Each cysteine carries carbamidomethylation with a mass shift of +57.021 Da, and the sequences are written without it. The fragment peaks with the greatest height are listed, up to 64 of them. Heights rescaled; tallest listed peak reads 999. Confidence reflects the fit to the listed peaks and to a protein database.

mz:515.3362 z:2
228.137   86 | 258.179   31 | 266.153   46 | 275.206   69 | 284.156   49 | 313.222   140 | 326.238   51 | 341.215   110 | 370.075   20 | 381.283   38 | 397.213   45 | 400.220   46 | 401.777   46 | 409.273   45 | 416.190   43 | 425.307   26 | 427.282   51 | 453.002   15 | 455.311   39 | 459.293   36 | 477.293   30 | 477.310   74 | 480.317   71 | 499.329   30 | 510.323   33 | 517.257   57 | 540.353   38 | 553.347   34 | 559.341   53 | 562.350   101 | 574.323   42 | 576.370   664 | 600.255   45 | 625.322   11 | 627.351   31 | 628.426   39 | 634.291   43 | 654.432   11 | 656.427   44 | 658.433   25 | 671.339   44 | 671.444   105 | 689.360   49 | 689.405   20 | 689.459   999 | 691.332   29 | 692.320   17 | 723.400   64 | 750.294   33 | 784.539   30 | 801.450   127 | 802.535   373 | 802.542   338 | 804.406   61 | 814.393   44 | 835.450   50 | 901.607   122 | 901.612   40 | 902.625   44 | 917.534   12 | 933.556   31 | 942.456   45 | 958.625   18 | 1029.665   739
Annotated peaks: [(275.21, "y(2)"), (477.31, "y(4)"), (576.37, "y(5)"), (689.46, "y(6)"), (802.54, "y(7)"), (401.78, "y(7) 2+"), (901.61, "y(8)"), (958.63, "y(9)"), (228.14, "b(3)"), (341.22, "b(4)"), (258.18, "y(2)-NH3"), (459.29, "y(4)-H2O"), (559.34, "y(5)-NH3"), (671.44, "y(6)-H2O"), (784.54, "y(7)-H2O"), (313.22, "a(4)"), (1029.67, "parent")]
Suggested sequence: AGVIIVTTKK (confident)
Modifications: none; Molecular formula: C47H88N12O13; Intensity explained: 62%; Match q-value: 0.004; Species: Flavobacterium johnsoniae; Cleavage: one end was not made by the enzyme

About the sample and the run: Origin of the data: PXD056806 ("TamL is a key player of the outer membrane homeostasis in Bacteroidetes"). Source organism: Flavobacterium johnsoniae. Protease used: trypsin. MS used: timsTOF Pro.